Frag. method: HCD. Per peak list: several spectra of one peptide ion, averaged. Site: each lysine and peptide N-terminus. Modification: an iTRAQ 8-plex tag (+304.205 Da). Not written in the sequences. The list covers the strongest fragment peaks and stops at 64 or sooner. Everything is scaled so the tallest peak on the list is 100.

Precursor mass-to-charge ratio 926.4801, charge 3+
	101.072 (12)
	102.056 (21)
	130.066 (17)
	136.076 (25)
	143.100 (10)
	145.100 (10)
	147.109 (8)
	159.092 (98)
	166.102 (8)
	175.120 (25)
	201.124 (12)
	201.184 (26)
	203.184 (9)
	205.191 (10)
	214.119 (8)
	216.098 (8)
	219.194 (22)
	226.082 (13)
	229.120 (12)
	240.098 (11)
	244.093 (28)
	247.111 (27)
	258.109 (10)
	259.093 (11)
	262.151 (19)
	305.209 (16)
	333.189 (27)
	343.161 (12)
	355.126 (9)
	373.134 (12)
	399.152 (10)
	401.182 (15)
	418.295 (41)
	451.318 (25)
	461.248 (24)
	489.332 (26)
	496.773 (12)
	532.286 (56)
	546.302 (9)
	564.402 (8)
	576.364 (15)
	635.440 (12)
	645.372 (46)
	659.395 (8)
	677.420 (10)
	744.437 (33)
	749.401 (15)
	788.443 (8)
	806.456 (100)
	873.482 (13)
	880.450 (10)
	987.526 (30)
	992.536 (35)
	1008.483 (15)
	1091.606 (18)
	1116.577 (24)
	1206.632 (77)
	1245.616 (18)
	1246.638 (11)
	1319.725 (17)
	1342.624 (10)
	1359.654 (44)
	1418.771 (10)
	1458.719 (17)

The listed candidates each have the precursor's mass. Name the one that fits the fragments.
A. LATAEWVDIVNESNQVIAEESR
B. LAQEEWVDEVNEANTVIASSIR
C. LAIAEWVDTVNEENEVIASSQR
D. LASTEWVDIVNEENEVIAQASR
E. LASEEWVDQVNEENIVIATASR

Answer: D, LASTEWVDIVNEENEVIAQASR. The matched b and y ions number 4 for A, 3 for B, 3 for C, 23 for D and 6 for E.

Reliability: confident, 99%
Peaks accounted for:
- imm Q, 101.072
- imm E, 102.056
- imm W, 159.092
- y1, 175.120
- DI-CO internal, 201.124
- VN internal, 214.119
- NE-CO internal, 216.098
- NE-H2O internal, 226.082
- DI internal, 229.120
- NE internal, 244.093
- EE internal, 259.093
- y2, 262.151
- intact tag, 305.209
- y3, 333.189
- VNE internal, 343.161
- NEE-H2O internal, 355.126
- NEE internal, 373.134
- WVD internal, 401.182
- b1, 418.295
- y4, 461.248
- b2, 489.332
- y5, 532.286
- b3, 576.364
- y6, 645.372
- b4-H2O, 659.395
- b4, 677.420
- y7, 744.437
- b5-H2O, 788.443
- b5, 806.456
- y8, 873.482
- y9, 987.526
- b6, 992.536
- b7, 1091.606
- y10, 1116.577
- b8, 1206.632
- y11, 1245.616
- y11 isotope, 1246.638
- b9, 1319.725
- y12-NH3, 1342.624
- y12, 1359.654
- b10, 1418.771
- y13, 1458.719